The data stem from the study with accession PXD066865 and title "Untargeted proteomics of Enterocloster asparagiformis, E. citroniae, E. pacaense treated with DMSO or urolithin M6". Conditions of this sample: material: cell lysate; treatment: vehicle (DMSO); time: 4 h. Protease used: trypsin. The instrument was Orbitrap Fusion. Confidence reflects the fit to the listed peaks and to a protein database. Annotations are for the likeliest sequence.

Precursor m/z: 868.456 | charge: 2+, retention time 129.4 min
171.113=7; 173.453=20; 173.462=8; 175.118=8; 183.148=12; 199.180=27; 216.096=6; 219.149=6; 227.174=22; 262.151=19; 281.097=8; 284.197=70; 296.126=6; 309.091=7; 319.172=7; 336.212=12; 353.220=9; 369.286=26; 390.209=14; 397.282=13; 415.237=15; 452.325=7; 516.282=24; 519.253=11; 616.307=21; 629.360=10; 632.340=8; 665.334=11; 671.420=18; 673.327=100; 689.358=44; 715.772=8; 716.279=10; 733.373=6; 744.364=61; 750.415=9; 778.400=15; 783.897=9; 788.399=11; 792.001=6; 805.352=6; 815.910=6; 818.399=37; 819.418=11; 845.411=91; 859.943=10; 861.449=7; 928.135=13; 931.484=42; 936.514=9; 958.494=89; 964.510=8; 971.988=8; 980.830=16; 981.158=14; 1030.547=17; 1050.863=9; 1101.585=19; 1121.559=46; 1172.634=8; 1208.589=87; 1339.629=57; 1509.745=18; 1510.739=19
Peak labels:
mz,ion
175.118,y1+ +R
262.151,y2+ +S
519.253,y4+ +QE
616.307,y5+ +P
673.327,y6+ +G
744.364,y7+ +A
845.411,y8+ +T
958.494,y9+ +L
1121.559,y10+ +Y
1208.589,y11+ +S
1339.629,y12+ +M
1509.745,y14+ +GL
227.174,b2+ +IL
284.197,b3+ +G
397.282,b4+ +L
199.180,a2+
369.286,a4+
859.943,parent-NH3++
171.113,LG internal
415.237,LGLM internal
1510.739,y14+ isotope
Top hit: ILGLMSYLTAGPQESR [0.99]
Mods: none | Chemical formula: C76H126N20O24S | Calculated monoisotopic mass: 1734.8975 Da | Share of listed intensity explained: 60% | Backbone bonds with an ion: 13 of 15 | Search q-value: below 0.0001